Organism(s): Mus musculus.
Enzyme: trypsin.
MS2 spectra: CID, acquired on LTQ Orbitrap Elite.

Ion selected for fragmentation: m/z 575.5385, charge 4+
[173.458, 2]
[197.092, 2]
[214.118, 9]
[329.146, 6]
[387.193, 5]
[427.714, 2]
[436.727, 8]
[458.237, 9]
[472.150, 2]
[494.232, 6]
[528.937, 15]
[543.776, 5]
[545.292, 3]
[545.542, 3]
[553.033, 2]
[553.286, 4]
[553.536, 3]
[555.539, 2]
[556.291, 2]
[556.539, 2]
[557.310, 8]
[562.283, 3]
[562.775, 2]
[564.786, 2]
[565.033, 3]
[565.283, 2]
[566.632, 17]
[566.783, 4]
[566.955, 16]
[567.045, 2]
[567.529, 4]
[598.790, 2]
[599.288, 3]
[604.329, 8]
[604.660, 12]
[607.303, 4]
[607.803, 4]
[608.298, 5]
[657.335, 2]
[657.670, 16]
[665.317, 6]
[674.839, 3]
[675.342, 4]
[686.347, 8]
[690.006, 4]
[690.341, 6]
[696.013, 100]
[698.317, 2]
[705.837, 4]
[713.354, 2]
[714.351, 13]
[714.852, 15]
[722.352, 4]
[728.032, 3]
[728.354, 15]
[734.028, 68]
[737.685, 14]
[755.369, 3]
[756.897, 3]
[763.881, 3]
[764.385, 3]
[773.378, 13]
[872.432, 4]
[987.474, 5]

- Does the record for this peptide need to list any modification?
  Yes, carbamidomethylation on C4.

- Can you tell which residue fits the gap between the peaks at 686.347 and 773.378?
  Observed difference: 87.031. Matching residue: serine (S). Residue mass: 87.032.

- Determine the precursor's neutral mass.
  Result 2298.125 Da; calc: (m/z − 1.00728) × 4.

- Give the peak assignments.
  b2-NH3 = 197.092; b2 = 214.118; b3 = 329.146; y7++ = 387.193; b7-NH3++ = 427.714; y8++ = 436.727; y4 = 458.237; b4-NH3 = 472.150; y14+++ = 528.937; y10++ = 543.776; y15+++ = 566.632; b10-NH3++ = 598.790; y11-H2O++ = 599.288; y16+++ = 604.329; y16+++ M+1 = 604.660; b10++ = 607.303; b10++ M+1 = 607.803; y11++ = 608.298; y17+++ = 657.670; y12++ = 665.317; y6 = 686.347; y18+++ = 696.013; b6-NH3 = 698.317; b12-NH3++ = 705.837; b12++ = 714.351; y13++ = 714.852; y19+++ = 734.028; y7-H2O = 755.369; b13++ = 763.881; b13++ M+1 = 764.385; y7 = 773.378; y9 = 987.474

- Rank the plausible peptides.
  VNDC[Carbamidomethyl]ILRVNEVDVSEVSHSK 0.99

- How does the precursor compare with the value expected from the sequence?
  The computed m/z is 575.5391; the error is therefore -1.1 ppm.

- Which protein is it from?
  Disks large homolog 2 (Dlg2, Q91XM9), residues 146 to 165.

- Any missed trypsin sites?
  1 missed, following R7.

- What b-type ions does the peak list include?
  b2, b3, b10, b12 and b13.